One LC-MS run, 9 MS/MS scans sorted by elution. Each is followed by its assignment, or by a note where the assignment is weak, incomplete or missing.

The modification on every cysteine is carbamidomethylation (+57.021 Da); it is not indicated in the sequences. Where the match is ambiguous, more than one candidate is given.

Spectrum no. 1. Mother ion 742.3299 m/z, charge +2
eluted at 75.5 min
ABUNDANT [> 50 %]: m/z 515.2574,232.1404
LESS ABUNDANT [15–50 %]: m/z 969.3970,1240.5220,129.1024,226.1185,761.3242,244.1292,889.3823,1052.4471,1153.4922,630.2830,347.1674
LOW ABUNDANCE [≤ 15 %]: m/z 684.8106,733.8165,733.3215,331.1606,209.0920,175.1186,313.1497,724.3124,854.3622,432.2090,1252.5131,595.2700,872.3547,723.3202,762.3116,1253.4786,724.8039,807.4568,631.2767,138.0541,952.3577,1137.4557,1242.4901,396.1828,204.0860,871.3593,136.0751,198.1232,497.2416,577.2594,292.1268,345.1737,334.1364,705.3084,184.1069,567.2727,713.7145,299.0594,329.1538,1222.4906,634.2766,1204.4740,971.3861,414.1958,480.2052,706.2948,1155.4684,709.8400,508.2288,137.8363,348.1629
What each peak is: 175.1186 = y1 +R, 232.1404 = y2 +G, 347.1674 = y3 +N(deam), 515.2574 = y5 +PA, 630.2830 = y6 +D, 761.3242 = y7 +M, 889.3823 = y8 +Q, 1052.4471 = y9 +Y, 1153.4922 = y10 +T, 1240.5220 = y11 +S, 684.8106 = y12 2+ +K, 244.1292 = b2 +DK, 331.1606 = b3 +S, 432.2090 = b4 +T, 595.2700 = b5 +Y, 854.3622 = b7 +QM, 969.3970 = b8 +D, 1252.5131 = b11 +PAN(deam), 329.1538 = y3-H2O, 872.3547 = y8-NH3, 226.1185 = b2-H2O, 313.1497 = b3-H2O, 414.1958 = b4-H2O, 567.2727 = a5, 733.3215 = precursor-H2O 2+, 733.8165 = precursor-NH3 2+, 292.1268 = int YQ, 480.2052 = int STYQ, 136.0751 = Y immonium
ID: DKSTYQMDPAN(deam)GR (prob. 0.99)
PTMs: deamidation on N11
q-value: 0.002
Stretches of unproven order: P9-A10

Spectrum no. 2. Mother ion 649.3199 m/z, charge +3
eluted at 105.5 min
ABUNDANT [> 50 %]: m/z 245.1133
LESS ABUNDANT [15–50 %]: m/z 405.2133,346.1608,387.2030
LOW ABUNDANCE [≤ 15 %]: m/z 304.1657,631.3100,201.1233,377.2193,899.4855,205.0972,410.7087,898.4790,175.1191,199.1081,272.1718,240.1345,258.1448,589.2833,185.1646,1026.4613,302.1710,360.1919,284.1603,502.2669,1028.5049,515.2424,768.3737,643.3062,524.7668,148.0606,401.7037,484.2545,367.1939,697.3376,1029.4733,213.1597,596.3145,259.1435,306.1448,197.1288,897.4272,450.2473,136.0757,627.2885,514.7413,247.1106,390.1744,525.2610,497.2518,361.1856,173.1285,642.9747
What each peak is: 175.1191 = y1 +R, 360.1919 = y3 +NA, 497.2518 = y4 +H, 697.3376 = y6 +AE, 768.3737 = y7 +A, 897.4272 = y8 +E, 1026.4613 = y9 +E, 596.3145 = b4, 367.1939 = b5 2+ +H, 410.7087 = b6 2+ +S, 524.7668 = b8 2+ +VE, 589.2833 = b9 2+ +E, 401.7037 = b6-H2O 2+, 642.9747 = precursor-H2O 3+, 643.3062 = precursor-NH3 3+, 136.0757 = Y immonium
ID: RYYLHSVEEAAEHNAR with an M+1 precursor (prob. 0.90)
PTMs: none
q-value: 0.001
Stretches of unproven order: R1-L4, A11-E12, N14-A15

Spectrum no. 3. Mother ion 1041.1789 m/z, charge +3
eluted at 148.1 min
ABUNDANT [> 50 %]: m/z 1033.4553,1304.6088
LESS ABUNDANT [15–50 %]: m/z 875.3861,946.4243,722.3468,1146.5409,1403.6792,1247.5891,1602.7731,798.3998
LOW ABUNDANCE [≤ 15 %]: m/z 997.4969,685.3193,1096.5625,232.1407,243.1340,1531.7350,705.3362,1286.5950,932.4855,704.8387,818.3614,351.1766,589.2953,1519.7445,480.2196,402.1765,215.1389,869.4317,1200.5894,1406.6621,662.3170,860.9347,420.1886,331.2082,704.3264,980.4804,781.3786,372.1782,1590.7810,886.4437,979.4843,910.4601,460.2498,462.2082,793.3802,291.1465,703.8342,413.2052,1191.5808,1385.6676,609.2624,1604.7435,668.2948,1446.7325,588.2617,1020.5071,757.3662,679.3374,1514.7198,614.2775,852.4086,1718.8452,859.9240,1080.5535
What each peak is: 232.1407 = y2 +GR, 331.2082 = y3 +V, 460.2498 = y4 +E, 589.2953 = y5 +E, 704.3264 = y6 +D, 818.3614 = y7 +N, 875.3861 = y8 +G, 946.4243 = y9 +A, 1033.4553 = y10 +S, 1146.5409 = y11 +I, 1247.5891 = y12 +T, 1304.6088 = y13 +G, 1403.6792 = y14 +V, 1531.7350 = y15 +Q, 1602.7731 = y16 +A, 1200.5894 = y24 2+, 243.1340 = b2 +IE, 372.1782 = b3 +E, 1286.5950 = y13-H2O, 1385.6676 = y14-H2O, 1514.7198 = y15-NH3, 757.3662 = y15-H2O 2+, 793.3802 = y16-NH3 2+, 1191.5808 = y24-H2O 2+, 215.1389 = a2, 413.2052 = int PISD, 614.2775 = int PISDSN
ID: IEEHAK(me)PISDSNAIAQVGTISAGNDEEVGR (prob. 0.35); alternatively IEEHAKPISD(me)SNAIAQVGTISAGNDEEVGR (prob. 0.30); alternatively IEE(me)HAKPISDSNAIAQVGTISAGNDEEVGR (prob. 0.15); alternatively something unlisted (prob. 0.20)
Same sequence; the site is what is uncertain.

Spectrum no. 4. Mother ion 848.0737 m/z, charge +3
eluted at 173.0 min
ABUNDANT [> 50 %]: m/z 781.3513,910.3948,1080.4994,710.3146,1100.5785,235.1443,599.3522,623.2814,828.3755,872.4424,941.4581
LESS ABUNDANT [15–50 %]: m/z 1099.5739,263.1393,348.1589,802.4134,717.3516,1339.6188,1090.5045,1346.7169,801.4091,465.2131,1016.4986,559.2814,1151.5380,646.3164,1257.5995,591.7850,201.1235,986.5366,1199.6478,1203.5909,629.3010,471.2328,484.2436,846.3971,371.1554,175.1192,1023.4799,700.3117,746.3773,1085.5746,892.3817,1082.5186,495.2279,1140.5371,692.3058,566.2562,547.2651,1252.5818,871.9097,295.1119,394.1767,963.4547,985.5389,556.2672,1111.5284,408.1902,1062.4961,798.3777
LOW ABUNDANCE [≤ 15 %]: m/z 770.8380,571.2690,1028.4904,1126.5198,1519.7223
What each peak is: 408.1902 = y3 +NM(ox)K, 465.2131 = y4 +G, 566.2562 = y5 +T, 623.2814 = y6 +G, 710.3146 = y7 +S, 781.3513 = y8 +A, 910.3948 = y9 +E, 1023.4799 = y10 +L, 1080.4994 = y11 +G, 1151.5380 = y12 +A, 1252.5818 = y13 +T, 1339.6188 = y14 +S, 1140.5371 = y23 2+, 263.1393 = b2 +VY, 746.3773 = b7, 1090.5045 = b10 +SEQ, 1203.5909 = b11 +I, 1519.7223 = b15, 559.2814 = y6-CH4SO, 646.3164 = y7-CH4SO, 692.3058 = y7-H2O, 717.3516 = y8-CH4SO, 892.3817 = y9-H2O, 1016.4986 = y11-CH4SO, 1062.4961 = y11-H2O, 846.3971 = y17-H2O 2+, 235.1443 = a2, 201.1235 = int LS, 371.1554 = int P(ox)AAD, 484.2436 = int P(ox)AADL, 571.2690 = int P(ox)AADLS
ID: VYP(ox)AADLSEQISTAGLEASGTGNM(ox)K (prob. 0.65); alternatively something unlisted (prob. 0.35)

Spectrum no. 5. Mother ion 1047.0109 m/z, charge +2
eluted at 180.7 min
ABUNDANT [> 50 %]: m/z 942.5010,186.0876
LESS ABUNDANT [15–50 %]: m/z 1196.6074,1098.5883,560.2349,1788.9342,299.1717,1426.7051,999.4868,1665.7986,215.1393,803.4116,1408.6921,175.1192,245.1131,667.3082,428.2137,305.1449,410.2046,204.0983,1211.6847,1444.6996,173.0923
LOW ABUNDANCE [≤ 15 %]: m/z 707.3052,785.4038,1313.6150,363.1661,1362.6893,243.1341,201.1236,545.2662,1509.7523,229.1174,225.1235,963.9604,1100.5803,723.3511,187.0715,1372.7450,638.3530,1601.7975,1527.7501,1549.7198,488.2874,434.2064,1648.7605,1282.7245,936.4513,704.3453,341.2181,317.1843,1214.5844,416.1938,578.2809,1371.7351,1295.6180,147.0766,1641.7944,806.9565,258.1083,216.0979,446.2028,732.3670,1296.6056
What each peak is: 204.0983 = y2 +AN, 305.1449 = y3 +T, 667.3082 = y7, 1665.7986 = y15, 243.1341 = b2 +EL, 428.2137 = b4 +GQ, 638.3530 = b6 +PI, 1313.6150 = b11, 1426.7051 = b12 +I, 1527.7501 = b13 +T, 1641.7944 = b15 +GG, 186.0876 = y2-H2O, 187.0715 = y2-NH3, 434.2064 = y4-H2O, 1601.7975 = y15-CH4SO, 1648.7605 = y15-NH3, 225.1235 = b2-H2O, 410.2046 = b4-H2O, 1295.6180 = b11-H2O, 1296.6056 = b11-NH3, 1408.6921 = b12-H2O, 1509.7523 = b13-H2O, 936.4513 = b17-H2O 2+, 215.1393 = a2, 216.0979 = int TGG, 299.1717 = int LGQ, 363.1661 = int TGGF, 723.3511 = int PIIM(ox)HD
ID: ELGQPIIM(ox)HDYITGGFTAN (prob. 0.95)
PTMs: oxidation on M8
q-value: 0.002
Peptide ends: one end was not made by the enzyme
Stretches of unproven order: E1-L2, G3-Q4, P5-I6, I7-Y11, A18-N19

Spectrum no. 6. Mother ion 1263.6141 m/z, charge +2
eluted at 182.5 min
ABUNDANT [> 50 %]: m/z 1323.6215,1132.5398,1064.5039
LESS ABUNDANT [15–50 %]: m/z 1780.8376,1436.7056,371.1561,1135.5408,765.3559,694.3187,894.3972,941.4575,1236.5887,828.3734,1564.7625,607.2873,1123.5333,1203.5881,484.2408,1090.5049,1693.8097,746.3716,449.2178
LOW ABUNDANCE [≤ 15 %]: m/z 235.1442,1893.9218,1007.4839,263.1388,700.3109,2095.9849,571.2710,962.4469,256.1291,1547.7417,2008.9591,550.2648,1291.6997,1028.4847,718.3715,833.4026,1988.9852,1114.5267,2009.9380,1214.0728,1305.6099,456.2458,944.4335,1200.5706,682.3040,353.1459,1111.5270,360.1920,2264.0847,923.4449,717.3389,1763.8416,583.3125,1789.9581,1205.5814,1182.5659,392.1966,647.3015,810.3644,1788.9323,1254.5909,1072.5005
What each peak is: -
ID: no reliable match

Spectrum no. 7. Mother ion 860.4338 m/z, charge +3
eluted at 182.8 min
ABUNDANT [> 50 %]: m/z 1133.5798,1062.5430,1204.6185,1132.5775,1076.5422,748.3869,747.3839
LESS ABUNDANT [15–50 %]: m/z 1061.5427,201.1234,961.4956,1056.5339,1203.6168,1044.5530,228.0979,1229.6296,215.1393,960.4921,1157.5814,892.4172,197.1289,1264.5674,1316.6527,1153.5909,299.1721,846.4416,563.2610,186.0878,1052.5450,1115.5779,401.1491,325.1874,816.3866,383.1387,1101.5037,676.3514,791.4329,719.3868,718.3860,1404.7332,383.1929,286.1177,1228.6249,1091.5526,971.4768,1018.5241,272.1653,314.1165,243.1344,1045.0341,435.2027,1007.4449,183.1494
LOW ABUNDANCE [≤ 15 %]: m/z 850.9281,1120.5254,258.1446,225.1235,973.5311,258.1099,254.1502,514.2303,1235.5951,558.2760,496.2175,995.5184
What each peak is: 791.4329 = y8, 995.5184 = y10 +GF, 1052.5450 = y11 +G, 1153.5909 = y12 +T, 971.4768 = y18 2+, 1076.5422 = y20 2+ +PI, 243.1344 = b2 +EL, 1044.5530 = y20-CH4SO 2+, 225.1235 = b2-H2O, 215.1393 = a2, 272.1653 = a3
ID: ELGQPIIM(ox)HDYITGGFTANTGLSK (prob. 0.35); alternatively something unlisted (prob. 0.65)

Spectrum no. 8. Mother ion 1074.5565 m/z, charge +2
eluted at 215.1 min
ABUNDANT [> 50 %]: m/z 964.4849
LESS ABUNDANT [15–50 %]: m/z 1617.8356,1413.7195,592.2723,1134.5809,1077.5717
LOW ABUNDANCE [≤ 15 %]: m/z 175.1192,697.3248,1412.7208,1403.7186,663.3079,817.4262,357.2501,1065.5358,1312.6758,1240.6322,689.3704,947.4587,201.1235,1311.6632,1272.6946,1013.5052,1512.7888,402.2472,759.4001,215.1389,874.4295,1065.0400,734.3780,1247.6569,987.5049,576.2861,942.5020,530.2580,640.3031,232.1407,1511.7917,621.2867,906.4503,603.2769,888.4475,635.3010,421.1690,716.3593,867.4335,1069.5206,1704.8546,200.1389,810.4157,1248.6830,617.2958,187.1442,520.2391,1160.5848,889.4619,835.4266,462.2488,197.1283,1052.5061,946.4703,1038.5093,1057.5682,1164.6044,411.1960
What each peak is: 175.1192 = y1 +R, 232.1407 = y2 +G, 402.2472 = y4 +AV, 759.4001 = y7 +EID, 874.4295 = y8 +D, 987.5049 = y9 +I, 1134.5809 = y10 +F, 1247.6569 = y11 +I, 1617.8356 = y14 +PCL, 1704.8546 = y15 +S, 200.1389 = b2 +AK, 530.2580 = b5 +ENS, 1013.5052 = b9, 1160.5848 = b10 +F, 1065.0400 = precursor-H2O 2+, 1065.5358 = precursor-NH3 2+
ID: AKENSPCLIFIDEIDAVGR with an M+1 precursor (prob. 0.90)
PTMs: only the fixed ones
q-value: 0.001
Stretches of unproven order: A1-K2, E3-N4, P6-L8, E13-D15, A16-V17

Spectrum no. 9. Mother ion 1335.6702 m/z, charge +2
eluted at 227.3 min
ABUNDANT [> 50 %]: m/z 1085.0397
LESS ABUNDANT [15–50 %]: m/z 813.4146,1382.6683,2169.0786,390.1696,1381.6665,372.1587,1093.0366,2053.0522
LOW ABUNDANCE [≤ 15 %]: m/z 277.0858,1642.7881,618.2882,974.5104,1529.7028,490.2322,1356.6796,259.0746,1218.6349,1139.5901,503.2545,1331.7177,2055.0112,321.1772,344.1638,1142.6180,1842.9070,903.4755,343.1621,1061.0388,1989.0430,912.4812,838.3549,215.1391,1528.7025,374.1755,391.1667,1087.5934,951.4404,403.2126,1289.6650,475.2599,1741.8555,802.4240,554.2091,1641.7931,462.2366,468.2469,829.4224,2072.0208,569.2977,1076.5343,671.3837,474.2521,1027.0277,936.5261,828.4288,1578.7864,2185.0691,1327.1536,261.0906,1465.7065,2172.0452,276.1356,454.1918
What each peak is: 403.2126 = y3 +PMR, 474.2521 = y4 +A, 802.4240 = y8, 903.4755 = y9 +T, 974.5104 = y10 +A, 1087.5934 = y11 +L, 1218.6349 = y12 +M, 1331.7177 = y13 +I, 261.0906 = b2 +EM, 374.1755 = b3 +L, 1327.1536 = precursor-NH3 2+
ID: EMLLPPDEDAN(deam)IIMLATGTGIAPMR (prob. 0.60); alternatively EMLLPPDEDANIIMLATGTGIAPMR with an M+1 precursor (prob. 0.30)
Either deamidation, or the instrument picked a heavier isotope.

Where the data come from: enzyme=trypsin. Setup: Q Exactive, HCD.